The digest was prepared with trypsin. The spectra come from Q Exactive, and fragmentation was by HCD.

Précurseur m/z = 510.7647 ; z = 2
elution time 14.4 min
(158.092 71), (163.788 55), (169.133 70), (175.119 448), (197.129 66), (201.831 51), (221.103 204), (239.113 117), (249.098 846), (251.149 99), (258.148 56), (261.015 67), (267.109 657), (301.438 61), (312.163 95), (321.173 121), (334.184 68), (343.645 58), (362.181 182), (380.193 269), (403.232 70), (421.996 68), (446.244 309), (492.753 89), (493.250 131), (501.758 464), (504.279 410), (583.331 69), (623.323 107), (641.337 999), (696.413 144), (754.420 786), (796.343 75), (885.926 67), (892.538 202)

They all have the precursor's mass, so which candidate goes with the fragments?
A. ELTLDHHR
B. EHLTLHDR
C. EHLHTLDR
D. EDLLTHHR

EHLHTLDR (C).

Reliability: near certain
Labelled peaks:
ion	m/z
y1-NH3	158.092
y1	175.119
a2	239.113
b2-H2O	249.098
int HL	251.149
b2	267.109
y5^2	321.173
b3-H2O	362.181
b3	380.193
y3	403.232
y7^2	446.244
parent-H2O^2	501.758
y4	504.279
y5-H2O	623.323
y5	641.337
y6	754.420